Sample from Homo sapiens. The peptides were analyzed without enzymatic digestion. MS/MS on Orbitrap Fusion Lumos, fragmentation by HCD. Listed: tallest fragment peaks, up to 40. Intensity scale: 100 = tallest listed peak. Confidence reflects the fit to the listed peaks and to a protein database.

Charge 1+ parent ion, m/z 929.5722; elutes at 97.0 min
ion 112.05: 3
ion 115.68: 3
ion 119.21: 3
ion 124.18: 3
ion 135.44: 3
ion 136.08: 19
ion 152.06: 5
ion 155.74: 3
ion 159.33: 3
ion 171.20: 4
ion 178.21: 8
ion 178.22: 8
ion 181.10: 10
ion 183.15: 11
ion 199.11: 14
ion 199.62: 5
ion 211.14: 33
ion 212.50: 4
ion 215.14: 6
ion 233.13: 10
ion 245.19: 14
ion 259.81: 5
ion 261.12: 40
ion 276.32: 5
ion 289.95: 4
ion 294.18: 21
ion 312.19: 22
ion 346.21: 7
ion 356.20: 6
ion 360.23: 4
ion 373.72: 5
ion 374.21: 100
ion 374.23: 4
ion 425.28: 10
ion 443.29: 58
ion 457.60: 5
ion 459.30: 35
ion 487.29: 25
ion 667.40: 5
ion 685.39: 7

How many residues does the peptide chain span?
The peptide has 8 residues.

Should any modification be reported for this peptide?
No, none to report.

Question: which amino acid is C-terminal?
Leucine or isoleucine, symbol L/I.

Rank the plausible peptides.
IPYIPTLI
Confidence: 95%
Next best: none close

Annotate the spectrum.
{"136.08": "immonium Y", "181.10": "internal PT-H2O", "183.15": "a2", "199.11": "internal PT", "211.14": "b2", "215.14": "internal TL", "233.13": "internal PY-CO", "245.19": "y2", "261.12": "internal PY", "294.18": "internal IPT-H2O", "312.19": "internal IPT", "346.21": "a3", "374.21": "b3", "425.28": "y4-H2O", "443.29": "y4", "459.30": "a4", "487.29": "b4", "685.39": "b6"}

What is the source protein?
Exportin-2 (CSE1L, P55060), residues 588 to 595.

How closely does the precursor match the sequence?
The deviation from the calculated m/z of 929.5706 is +1.7 ppm.

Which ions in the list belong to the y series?
y2 and y4.